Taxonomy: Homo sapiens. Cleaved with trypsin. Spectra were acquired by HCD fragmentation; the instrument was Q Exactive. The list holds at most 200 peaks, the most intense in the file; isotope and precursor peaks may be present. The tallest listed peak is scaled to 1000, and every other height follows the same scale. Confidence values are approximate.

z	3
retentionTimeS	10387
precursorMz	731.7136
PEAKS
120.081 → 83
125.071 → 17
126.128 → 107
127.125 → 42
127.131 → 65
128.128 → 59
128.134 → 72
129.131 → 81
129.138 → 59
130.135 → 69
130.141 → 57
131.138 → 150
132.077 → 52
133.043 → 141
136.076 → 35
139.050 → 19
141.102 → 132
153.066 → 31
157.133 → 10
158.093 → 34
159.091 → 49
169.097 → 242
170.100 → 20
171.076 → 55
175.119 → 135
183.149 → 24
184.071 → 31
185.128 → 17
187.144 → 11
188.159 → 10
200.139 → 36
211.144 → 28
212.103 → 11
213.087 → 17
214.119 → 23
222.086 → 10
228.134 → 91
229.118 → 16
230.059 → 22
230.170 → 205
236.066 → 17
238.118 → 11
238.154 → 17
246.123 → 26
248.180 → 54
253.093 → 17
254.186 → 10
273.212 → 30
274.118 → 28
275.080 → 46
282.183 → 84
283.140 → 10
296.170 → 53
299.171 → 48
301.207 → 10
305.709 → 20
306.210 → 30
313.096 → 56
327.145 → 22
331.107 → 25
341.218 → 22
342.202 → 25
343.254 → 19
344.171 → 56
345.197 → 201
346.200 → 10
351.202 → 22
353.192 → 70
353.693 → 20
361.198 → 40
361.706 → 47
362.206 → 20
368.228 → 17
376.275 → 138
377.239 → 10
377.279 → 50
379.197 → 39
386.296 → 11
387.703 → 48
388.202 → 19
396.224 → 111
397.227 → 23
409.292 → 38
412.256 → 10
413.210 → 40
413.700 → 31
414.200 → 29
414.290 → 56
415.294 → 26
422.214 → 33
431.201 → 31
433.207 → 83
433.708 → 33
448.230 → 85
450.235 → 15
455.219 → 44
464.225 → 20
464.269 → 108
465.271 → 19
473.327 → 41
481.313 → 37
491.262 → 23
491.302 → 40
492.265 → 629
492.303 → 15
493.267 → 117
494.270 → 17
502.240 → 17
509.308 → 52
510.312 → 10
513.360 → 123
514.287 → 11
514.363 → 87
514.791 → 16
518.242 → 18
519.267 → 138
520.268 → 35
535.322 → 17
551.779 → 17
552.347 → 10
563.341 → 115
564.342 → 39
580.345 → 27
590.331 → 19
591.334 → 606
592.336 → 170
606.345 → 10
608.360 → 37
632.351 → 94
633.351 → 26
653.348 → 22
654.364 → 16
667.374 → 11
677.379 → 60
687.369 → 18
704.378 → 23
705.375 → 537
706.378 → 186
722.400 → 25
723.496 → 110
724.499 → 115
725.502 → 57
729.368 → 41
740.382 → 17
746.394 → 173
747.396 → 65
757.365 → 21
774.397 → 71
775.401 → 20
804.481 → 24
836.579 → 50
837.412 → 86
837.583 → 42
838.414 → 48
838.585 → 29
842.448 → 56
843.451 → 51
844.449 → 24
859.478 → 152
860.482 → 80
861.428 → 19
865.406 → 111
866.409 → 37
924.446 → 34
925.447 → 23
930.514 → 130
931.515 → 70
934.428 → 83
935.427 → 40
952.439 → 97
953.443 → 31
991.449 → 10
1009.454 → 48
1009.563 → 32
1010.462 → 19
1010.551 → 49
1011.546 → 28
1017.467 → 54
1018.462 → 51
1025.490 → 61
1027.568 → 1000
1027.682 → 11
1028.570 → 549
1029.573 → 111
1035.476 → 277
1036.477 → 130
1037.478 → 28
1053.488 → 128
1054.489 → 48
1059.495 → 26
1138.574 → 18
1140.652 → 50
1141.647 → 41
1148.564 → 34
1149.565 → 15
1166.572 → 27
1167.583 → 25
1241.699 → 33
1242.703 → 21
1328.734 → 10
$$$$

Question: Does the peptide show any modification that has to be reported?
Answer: Affirmative: a TMT 6/10/11-plex tag on the N-terminus and carbamidomethylation on C5.

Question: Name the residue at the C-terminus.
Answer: Arginine (R)

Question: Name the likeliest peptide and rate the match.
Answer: (+229.16)-DFVNC(+57.02)STLPALNLASWR
Probability correct: 99%

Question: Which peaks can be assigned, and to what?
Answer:
| m/z | ion |
|---|---|
| 120.081 | imm. F |
| 126.128 | reporter |
| 127.125 | reporter |
| 127.131 | reporter |
| 128.128 | reporter |
| 128.134 | reporter |
| 129.131 | reporter |
| 129.138 | reporter |
| 130.135 | reporter |
| 130.141 | reporter |
| 131.138 | reporter |
| 133.043 | imm. C(cam) |
| 141.102 | internal PA-CO |
| 157.133 | internal AL-CO |
| 158.093 | y1-NH3 |
| 159.091 | imm. W |
| 169.097 | internal PA |
| 170.100 | internal PA isotope |
| 175.119 | y1 |
| 183.149 | internal LP-CO |
| 185.128 | internal AL |
| 200.139 | internal LN-CO |
| 211.144 | internal LP |
| 214.119 | internal VN |
| 228.134 | internal LN |
| 230.170 | tag ion |
| 246.123 | internal SW-CO |
| 274.118 | internal SW |
| 275.080 | internal NC(+57.02) |
| 282.183 | internal LPA |
| 299.171 | internal ALN |
| 341.218 | internal LNL |
| 344.171 | y2-NH3 |
| 345.197 | b1 |
| 346.200 | b1 isotope |
| 361.198 | y2 |
| 396.224 | internal PALN |
| 397.227 | internal PALN isotope |
| 412.256 | internal ALNL |
| 431.201 | y3-NH3 |
| 448.230 | y3 |
| 464.269 | a2 |
| 465.271 | a2 isotope |
| 492.265 | b2 |
| 493.267 | b2 isotope |
| 494.270 | b2 2nd isotope |
| 502.240 | y4-NH3 |
| 509.308 | internal PALNL |
| 510.312 | internal PALNL isotope |
| 514.287 | y9²⁺ |
| 519.267 | y4 |
| 520.268 | y4 isotope |
| 563.341 | a3 |
| 564.342 | a3 isotope |
| 580.345 | internal PALNLA |
| 591.334 | b3 |
| 592.336 | b3 isotope |
| 632.351 | y5 |
| 633.351 | y5 isotope |
| 677.379 | a4 |
| 687.369 | b4-H2O |
| 705.375 | b4 |
| 706.378 | b4 isotope |
| 729.368 | y6-NH3 |
| 746.394 | y6 |
| 747.396 | y6 isotope |
| 837.412 | a5 |
| 838.414 | a5 isotope |
| 842.448 | y7-NH3 |
| 843.451 | y7-NH3 isotope |
| 844.449 | y7-NH3 2nd isotope |
| 859.478 | y7 |
| 860.482 | y7 isotope |
| 865.406 | b5 |
| 866.409 | b5 isotope |
| 924.446 | a6 |
| 925.447 | a6 isotope |
| 930.514 | y8 |
| 931.515 | y8 isotope |
| 934.428 | b6-H2O |
| 935.427 | b6-H2O isotope |
| 952.439 | b6 |
| 953.443 | b6 isotope |
| 1009.563 | y9-H2O |
| 1025.490 | a7 |
| 1027.568 | y9 |
| 1028.570 | y9 isotope |
| 1029.573 | y9 2nd isotope |
| 1035.476 | b7-H2O |
| 1036.477 | b7-H2O isotope |
| 1037.478 | b7-H2O 2nd isotope |
| 1053.488 | b7 |
| 1054.489 | b7 isotope |
| 1138.574 | a8 |
| 1140.652 | y10 |
| 1141.647 | y10 isotope |
| 1148.564 | b8-H2O |
| 1149.565 | b8-H2O isotope |
| 1166.572 | b8 |
| 1167.583 | b8 isotope |
| 1241.699 | y11 |
| 1242.703 | y11 isotope |
| 1328.734 | y12 |
Likely also present: (+229.16)-AIVPILLDANVSTYDK(+229.16) (3+), giving y1 376.275, b2 414.290, y2 491.302, b3 513.360, y3 654.364, b5 723.496, b6 836.579